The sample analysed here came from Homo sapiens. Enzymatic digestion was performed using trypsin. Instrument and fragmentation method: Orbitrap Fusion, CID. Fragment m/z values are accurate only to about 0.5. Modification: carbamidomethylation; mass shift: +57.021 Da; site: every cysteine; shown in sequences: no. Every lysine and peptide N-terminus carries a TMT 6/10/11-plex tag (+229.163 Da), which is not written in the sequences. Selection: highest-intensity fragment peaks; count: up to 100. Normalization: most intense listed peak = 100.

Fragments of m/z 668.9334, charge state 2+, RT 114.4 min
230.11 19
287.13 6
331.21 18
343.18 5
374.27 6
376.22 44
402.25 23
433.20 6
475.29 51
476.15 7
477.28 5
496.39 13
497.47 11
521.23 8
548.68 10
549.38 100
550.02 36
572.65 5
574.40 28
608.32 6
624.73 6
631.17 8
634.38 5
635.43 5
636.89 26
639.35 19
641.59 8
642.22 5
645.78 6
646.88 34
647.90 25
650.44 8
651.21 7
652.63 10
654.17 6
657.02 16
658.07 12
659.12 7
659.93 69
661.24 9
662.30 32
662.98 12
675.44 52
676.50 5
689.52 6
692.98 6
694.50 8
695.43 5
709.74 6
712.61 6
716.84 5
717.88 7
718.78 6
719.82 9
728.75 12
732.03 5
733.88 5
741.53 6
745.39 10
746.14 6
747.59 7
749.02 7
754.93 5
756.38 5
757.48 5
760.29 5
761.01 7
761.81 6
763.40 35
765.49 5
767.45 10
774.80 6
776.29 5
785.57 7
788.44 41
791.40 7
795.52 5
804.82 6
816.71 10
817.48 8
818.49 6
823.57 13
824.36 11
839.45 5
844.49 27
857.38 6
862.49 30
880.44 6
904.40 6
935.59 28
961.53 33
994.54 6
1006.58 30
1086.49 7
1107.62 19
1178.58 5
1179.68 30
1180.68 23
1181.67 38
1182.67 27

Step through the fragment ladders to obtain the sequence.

The precursor at m/z 668.9334, charge 2+, has a neutral mass of 1335.852 Da.

Series: y; read from: C-terminus; start: water plus a proton (19.018):
y1 376.22: +357.20 = K(+229.16)
y2 475.29: +99.07 = V
y3 574.40: +99.11 = V
y4 675.44: +101.04 = T
y5 788.44: +113.00 = L/I
y6 935.59: +147.15 = F
y7 1006.58: +70.99 = A
Spacing between the final y ion and MH+: 330.28 = T with the terminal +229.16

Reading from the N-terminal end, the b series starts at a proton (1.007):
b1 331.21: +330.20 = T with the terminal +229.16
b2 402.25: +71.04 = A
b3 549.38: +147.13 = F
b4 662.30: +112.92 = L/I
b5 763.40: +101.10 = T
b6 862.49: +99.09 = V
b7 961.53: +99.04 = V
Final b -> MH+ less water: 357.32 = K(+229.16)

The matched peptide reads TAFLTVVK and has a calculated mass of 1335.853 Da. Note that the steps do not separate L from I.

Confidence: 99%
Peak labels:
376.22 y1 +K
475.29 y2 +V
574.40 y3 +V
675.44 y4 +T
788.44 y5 +L
935.59 y6 +F
1006.58 y7 +A
331.21 b1 +T
402.25 b2 +A
549.38 b3 +F
662.30 b4 +L
763.40 b5 +T
862.49 b6 +V
961.53 b7 +V
745.39 b5-18
844.49 b6-18
374.27 a2
521.23 a3
634.38 a4
659.93 parent-18^2
476.15 y2 13C
676.50 y4 13C